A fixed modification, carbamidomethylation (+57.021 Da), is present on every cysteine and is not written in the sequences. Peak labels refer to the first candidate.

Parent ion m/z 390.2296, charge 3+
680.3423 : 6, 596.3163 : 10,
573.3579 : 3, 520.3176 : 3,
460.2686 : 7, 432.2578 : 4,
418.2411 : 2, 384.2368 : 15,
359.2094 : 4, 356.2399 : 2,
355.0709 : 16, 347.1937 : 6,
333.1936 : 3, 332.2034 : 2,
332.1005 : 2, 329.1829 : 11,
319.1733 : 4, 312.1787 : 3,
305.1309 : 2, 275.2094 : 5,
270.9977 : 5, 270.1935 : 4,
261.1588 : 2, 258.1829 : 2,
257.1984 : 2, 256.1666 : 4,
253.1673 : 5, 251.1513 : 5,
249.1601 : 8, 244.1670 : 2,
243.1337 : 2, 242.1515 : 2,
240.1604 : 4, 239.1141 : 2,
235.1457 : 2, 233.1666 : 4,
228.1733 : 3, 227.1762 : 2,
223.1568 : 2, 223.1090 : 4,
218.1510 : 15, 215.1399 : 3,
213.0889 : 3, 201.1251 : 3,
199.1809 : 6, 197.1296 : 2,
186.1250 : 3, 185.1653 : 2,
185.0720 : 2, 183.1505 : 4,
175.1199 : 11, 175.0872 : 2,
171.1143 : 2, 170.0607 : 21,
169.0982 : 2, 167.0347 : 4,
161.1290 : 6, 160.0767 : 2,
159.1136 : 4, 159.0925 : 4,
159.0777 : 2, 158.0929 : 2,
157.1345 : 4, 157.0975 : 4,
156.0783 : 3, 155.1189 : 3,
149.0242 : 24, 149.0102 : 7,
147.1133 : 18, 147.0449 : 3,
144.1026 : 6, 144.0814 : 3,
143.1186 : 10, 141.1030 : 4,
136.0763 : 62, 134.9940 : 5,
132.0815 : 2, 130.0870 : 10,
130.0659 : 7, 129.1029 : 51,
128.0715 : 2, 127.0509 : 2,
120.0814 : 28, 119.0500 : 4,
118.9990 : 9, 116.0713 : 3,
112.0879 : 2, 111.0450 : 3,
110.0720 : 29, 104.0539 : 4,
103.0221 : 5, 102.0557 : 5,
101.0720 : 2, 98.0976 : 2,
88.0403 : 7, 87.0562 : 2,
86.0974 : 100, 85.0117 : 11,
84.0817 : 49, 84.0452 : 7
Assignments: 84.0817 [Imm-K-NH3]; 86.0974 [Imm-L/I]; 87.0562 [Imm-N]; 88.0403 [Imm-D]; 112.0879 [Imm-R-NH3]; 129.1029 [y1-H2O]; 130.0870 [y1-NH3]; 147.1133 [y1]; 186.1250 [y2-H2O]; 253.1673 [b2-NH3]; 270.1935 [b2]; 329.1829 [y3-H2O]; 347.1937 [y3]; 356.2399 [a3]; 384.2368 [b3]; 573.3579 [y5]; 596.3163 [b5]
Leading candidate: LRNPDLLE[Methyl]GK
Match probability: 35%
Also possible: LRNPDLLEGK[Methyl] (10%)
The doubt is over which residue is modified.

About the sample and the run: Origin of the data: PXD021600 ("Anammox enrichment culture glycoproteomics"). The study's record names Candidatus Kuenenia stuttgartensis and Candidatus Brocadia sapporoensis. Sample conditions: material: enrichment culture biomass. Proteolysis: trypsin. Mass spectrometer: Q Exactive. Fragmentation method: HCD.